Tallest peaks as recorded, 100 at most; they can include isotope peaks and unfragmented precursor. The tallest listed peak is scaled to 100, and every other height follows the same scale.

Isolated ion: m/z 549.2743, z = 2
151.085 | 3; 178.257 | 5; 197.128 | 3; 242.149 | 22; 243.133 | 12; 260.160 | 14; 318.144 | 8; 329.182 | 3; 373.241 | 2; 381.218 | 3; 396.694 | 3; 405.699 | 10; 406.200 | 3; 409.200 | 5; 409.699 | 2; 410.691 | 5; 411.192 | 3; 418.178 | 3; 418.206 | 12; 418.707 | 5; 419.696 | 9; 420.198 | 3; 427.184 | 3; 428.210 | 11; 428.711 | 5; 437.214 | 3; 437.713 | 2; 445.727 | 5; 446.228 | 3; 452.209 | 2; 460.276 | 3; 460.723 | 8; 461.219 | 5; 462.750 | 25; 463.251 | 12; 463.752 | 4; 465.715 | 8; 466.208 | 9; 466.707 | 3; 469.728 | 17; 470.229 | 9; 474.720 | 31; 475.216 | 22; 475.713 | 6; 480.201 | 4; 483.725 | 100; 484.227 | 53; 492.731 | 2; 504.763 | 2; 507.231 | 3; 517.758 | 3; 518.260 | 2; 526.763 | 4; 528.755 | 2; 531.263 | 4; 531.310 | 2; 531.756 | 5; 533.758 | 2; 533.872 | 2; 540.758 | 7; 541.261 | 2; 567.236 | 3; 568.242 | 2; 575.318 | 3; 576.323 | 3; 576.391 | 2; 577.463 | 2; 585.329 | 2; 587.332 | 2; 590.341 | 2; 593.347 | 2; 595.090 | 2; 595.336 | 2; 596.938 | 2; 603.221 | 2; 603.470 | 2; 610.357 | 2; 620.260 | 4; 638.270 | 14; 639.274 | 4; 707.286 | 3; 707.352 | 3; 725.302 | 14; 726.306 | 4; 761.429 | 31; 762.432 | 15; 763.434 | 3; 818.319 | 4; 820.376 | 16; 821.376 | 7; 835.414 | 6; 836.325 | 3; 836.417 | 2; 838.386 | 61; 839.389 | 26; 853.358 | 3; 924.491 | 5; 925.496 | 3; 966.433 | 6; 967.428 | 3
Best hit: MPNHSASIQL
Conf.: 0.99
Molecular formula: C46H76N14O15S; Calculated mass: 1096.5335 Da; Explained intensity: 54%; Protein: AP-3 complex subunit delta-1 (AP3D1, O14617); Position in protein: 294-303; Taxon: Homo sapiens; Order not fixed by the main ion series: M1-H4
Matched peaks: 242.149 [y(2)-H2O], 243.133 [y(2)-NH3], 260.160 [y(2)], 329.182 [int. SIQ], 373.241 [y(3)], 410.691 [b(8)-H2O(2+)], 411.192 [b(8)-H2O(2+) 13C], 419.696 [b(8)(2+)], 420.198 [b(8)(2+) 13C], 452.209 [a(4)], 460.276 [y(4)], 474.720 [b(9)-H2O(2+)], 480.201 [b(4)], 483.725 [b(9)(2+)], 484.227 [b(9)(2+) 13C], 507.231 [int. PNHSA], 531.310 [y(5)], 540.758 [p-NH3(2+)], 541.261 [p-NH3(2+) 13C], 567.236 [b(5)], 568.242 [b(5) 13C], 620.260 [b(6)-H2O], 638.270 [b(6)], 639.274 [b(6) 13C], 707.286 [b(7)-H2O], 725.302 [b(7)], 726.306 [b(7) 13C], 820.376 [b(8)-H2O], 821.376 [b(8)-H2O 13C], 838.386 [b(8)], 839.389 [b(8) 13C]

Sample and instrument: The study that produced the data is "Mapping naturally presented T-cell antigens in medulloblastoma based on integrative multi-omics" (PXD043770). The sample material stems from Homo sapiens. Protease digestion: not performed. Acquisition: CID on Orbitrap Fusion Lumos.